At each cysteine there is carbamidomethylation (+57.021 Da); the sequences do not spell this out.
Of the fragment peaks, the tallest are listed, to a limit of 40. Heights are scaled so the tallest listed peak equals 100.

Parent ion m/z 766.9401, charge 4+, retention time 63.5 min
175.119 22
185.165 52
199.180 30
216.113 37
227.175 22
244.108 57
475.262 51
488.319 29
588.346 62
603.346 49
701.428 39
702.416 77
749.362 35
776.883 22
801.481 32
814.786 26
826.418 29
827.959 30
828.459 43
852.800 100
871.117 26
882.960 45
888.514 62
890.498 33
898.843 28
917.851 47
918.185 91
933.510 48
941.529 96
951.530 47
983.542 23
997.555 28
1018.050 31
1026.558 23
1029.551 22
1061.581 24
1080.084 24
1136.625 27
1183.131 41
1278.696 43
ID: VIPALNGKLTGMAFRVPTPNVSVVDLTVR
Confidence: probable, 90%
Modifications: none
Error: +1.5 ppm
Neutral mass: 3063.731 Da
Residues whose order the peaks leave open: V1-I2, P3-K8, G11-V21, L26-V28
Labelled peaks: 702.416 [y6], 888.514 [y8], 185.165 [a2], 603.346 [y5], 951.530 [y27 3+], 801.481 [y7], 488.319 [y4], 1136.625 [y21 2+], 1080.084 [y20 2+], 175.119 [y1], 1029.551 [y19 2+]

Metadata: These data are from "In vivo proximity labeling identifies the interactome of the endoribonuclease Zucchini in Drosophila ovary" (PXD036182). The material is from Drosophila melanogaster. Sample conditions: material: ovary; genotype: transgenic Zucchini-TurboID; treatment: bait: Zucchini-TurboID; extract: streptavidin-enriched biotinylated peptides. Proteins were proteolysed with trypsin. Instrument and fragmentation method: Orbitrap Eclipse, HCD.